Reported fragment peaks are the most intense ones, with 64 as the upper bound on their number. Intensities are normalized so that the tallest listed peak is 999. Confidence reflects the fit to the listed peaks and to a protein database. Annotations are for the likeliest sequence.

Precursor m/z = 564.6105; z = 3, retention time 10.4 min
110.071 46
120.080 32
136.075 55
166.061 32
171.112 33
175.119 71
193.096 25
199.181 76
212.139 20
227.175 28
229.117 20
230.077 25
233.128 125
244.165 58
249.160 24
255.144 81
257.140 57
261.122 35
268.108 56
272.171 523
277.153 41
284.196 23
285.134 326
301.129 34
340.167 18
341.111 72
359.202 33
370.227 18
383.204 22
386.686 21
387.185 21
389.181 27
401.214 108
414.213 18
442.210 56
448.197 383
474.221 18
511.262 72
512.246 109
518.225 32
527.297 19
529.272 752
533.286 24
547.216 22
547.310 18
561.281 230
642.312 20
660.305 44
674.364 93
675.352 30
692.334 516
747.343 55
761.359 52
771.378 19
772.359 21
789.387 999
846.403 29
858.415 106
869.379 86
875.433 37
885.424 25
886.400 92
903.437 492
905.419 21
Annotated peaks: 175.119: y1 +R, 272.171: y2 +P, 401.214: y3 +E, 529.272: y4 +Q, 692.334: y5 +Y, 285.134: b2 +FH, 448.197: b3 +Y, 561.281: b4 +L, 674.364: b5 +L, 789.387: b6 +D, 903.437: b7 +N, 255.144: y2-17, 383.204: y3-18, 511.262: y4-18, 512.246: y4-17, 772.359: y6-17, 386.686: y6-17(2+), 771.378: b6-18, 885.424: b7-18, 886.400: b7-17, 257.140: a2, 533.286: a4, 199.181: int LL-28, 227.175: int LL, 229.117: int LD, 230.077: int DN, 233.128: int PY-28, 249.160: int YL-28, 261.122: int PY, 277.153: int YL, 301.129: int HY, 389.181: int PYQ, 414.213: int HYL, 518.225: int PYQE, 527.297: int HYLL, 110.071: immonium H, 120.080: immonium F, 136.075: immonium Y
Proposed peptides:
1. FHYLLDNPYQEPR (confidence 99%)
PTMs: none
Formula: C79H110N20O22
Calculated monoisotopic mass: 1690.8104 Da
Error: -0.4 ppm
Neutral mass: 1690.810 Da

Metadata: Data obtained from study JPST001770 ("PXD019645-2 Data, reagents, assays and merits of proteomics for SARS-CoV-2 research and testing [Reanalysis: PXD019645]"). Digestion protease: trypsin. MS instrument: Orbitrap Fusion Lumos.